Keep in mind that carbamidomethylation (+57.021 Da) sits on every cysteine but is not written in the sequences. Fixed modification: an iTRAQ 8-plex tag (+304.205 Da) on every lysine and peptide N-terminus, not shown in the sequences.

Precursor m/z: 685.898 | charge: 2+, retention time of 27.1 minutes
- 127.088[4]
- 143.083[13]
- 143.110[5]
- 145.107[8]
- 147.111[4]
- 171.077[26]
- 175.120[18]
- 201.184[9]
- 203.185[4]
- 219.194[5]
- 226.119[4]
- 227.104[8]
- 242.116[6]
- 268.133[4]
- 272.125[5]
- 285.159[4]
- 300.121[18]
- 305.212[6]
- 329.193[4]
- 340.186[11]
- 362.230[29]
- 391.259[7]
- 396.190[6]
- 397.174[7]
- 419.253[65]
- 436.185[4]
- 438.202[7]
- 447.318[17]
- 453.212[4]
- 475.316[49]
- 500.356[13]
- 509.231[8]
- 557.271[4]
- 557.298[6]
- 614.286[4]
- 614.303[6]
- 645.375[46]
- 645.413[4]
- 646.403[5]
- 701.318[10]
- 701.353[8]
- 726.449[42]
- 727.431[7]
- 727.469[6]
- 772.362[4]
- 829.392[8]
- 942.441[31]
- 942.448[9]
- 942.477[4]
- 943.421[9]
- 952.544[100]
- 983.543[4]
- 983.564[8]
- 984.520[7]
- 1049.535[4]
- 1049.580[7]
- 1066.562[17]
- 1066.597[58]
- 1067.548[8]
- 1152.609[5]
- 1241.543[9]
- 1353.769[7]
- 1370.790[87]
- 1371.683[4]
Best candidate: NPEPELLVR 98%
Mods: only the fixed ones; Elemental formula: C54[13C]7H103N16[15N]O18; Calculated mass: 1369.7872 Da; Intensity explained: 39%; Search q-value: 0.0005; Source protein: Glucosidase II alpha subunit (GANAB, A0ABI8ARR4); Location: 654-662; Observed mass: 1369.781 Da; Order taken from the database: P2-E3, P4-E5, L7-V8
Labelled peaks: y1+ +R = 175.120, y4+ +LLV = 500.356, y6+ +PE = 726.449, y8+ +PE = 952.544, b1+ +N = 419.253, b6+ = 984.520, a1+ = 391.259, parent+ = 1370.790, int(PEL) = 340.186, tag ion = 305.212

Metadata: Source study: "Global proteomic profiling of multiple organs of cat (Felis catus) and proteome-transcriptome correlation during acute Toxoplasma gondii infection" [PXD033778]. Organism of origin: Felis catus. Sample details: time: 7 days post-infection. Enzymatic digestion was performed using trypsin. Measured on TripleTOF 5600.